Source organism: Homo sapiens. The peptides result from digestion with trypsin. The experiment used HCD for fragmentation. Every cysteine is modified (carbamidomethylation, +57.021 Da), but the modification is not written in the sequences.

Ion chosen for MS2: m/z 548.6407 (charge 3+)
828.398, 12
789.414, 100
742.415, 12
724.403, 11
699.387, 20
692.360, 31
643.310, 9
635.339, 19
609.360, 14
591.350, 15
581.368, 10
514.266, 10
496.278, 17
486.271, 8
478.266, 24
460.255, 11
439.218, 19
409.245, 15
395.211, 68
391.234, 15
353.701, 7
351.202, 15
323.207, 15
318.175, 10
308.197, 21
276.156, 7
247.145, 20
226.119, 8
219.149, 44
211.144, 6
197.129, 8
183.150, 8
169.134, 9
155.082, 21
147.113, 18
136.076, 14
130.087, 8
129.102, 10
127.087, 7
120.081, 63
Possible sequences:
1) VFPPLTSLPGPVYEK | confident
Modifications: none
Theoretical neutral mass: 1642.8970 Da
Precursor error: +2.0 ppm
Protein match: Rho GTPase-activating protein 4 (ARHGAP4, P98171)
Taxon: Homo sapiens
Measured neutral mass: 1642.900 Da
Stretches of unproven order: V1-F2, P3-S7, P11-V12
Annotation: 120.081 F immonium, 127.087 internal PG-CO, 129.102 y_1-H2O, 130.087 y_1-NH3, 136.076 Y immonium, 147.113 y_1, 155.082 internal PG, 169.134 internal PV-CO, 183.150 internal PL-CO, 197.129 internal PV, 211.144 internal PL, 219.149 a_2, 247.145 b_2, 276.156 y_2, 308.197 internal PPL, 318.175 y_5^2+, 351.202 internal PGPV, 395.211 y_7^2+, 409.245 internal PPLT, 439.218 y_3, 496.278 internal PPLTS, 514.266 internal PGPVY, 609.360 internal PPLTSL, 635.339 y_5, 643.310 internal PGPVYE, 692.360 y_6, 699.387 y_13^2+, 724.403 b_7-H2O, 742.415 b_7, 789.414 y_7